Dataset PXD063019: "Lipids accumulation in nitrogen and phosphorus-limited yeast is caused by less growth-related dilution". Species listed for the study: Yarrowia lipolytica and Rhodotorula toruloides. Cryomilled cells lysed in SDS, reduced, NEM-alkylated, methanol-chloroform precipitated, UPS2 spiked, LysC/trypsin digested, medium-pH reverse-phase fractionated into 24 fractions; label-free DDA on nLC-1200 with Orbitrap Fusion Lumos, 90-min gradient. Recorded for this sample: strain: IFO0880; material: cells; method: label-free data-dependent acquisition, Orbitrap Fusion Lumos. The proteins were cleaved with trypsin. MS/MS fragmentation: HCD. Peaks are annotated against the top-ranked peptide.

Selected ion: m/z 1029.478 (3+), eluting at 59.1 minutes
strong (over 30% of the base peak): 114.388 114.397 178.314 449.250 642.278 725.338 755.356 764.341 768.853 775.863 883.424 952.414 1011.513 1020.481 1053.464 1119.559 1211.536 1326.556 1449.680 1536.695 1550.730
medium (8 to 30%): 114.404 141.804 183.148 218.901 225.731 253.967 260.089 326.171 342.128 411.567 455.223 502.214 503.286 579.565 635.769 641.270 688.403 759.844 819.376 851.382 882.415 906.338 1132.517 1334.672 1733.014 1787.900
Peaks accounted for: 764.341 y6, 851.382 y7, 952.414 y8, 1053.464 y9, 1211.536 y11, 1326.556 y12, 1536.695 y14, 768.853 y14(2+), 819.376 y15(2+), 449.250 b4, 1020.481 b10, 1119.559 b11, 1334.672 b14, 1449.680 b15, 725.338 b15(2+), 1550.730 b16, 775.863 b16(2+), 502.214 y4-H2O, 759.844 y14-H2O(2+), 326.171 int. PID
Possible sequences:
1. TPLHPMASGQVSGADTPIDGTTTSPFEEDK	0.90
Modified residues: none; Chemical formula: C131H204N34O50S; Theoretical neutral mass: 3085.4186 Da; Intensity explained: 54%; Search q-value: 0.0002; Measured neutral mass: 3085.412 Da